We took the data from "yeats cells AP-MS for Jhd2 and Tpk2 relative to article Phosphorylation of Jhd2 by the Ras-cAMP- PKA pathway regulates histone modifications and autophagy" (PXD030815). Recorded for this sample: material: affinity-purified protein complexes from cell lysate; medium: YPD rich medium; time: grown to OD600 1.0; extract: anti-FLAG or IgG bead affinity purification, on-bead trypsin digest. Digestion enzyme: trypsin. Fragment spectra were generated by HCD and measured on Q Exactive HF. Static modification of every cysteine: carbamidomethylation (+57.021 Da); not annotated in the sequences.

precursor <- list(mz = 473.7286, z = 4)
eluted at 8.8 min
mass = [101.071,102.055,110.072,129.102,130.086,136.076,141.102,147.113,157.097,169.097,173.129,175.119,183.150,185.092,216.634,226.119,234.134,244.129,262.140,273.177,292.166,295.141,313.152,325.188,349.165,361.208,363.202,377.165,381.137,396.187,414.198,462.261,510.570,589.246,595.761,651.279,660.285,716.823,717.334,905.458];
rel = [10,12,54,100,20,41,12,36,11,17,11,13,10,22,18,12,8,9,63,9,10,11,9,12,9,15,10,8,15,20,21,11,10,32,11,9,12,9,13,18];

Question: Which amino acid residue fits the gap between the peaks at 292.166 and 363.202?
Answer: The two peaks differ by 71.036; this matches alanine (A), residue mass 71.037.

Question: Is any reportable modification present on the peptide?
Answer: Modifications to report: none.

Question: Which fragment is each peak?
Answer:
y1	147.113
y2	262.140
y3	377.165
y5	589.246
y6	717.334
y10 2+	595.761
y11 2+	660.285
y12 2+	716.823
y13 3+	510.570
b2	292.166
b3	363.202
y1-H2O	129.102
y1-NH3	130.086
y2-H2O	244.129
y11-H2O 2+	651.279
imm E	102.055
imm Y	136.076

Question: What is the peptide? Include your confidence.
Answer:
1. YKAPLEDDDKKPDDDK, 99%

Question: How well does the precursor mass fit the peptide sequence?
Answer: The mass error is +0.3 ppm, as the calculated m/z is 473.7285.

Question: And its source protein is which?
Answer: 26S proteasome regulatory subunit 7 homolog (RPT1, P33299), residues 10 to 25.

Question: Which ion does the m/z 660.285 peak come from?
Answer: That peak, m/z 660.285, is y11 2+: the last 11 residues (EDDDKKPDDDK), charge 2+.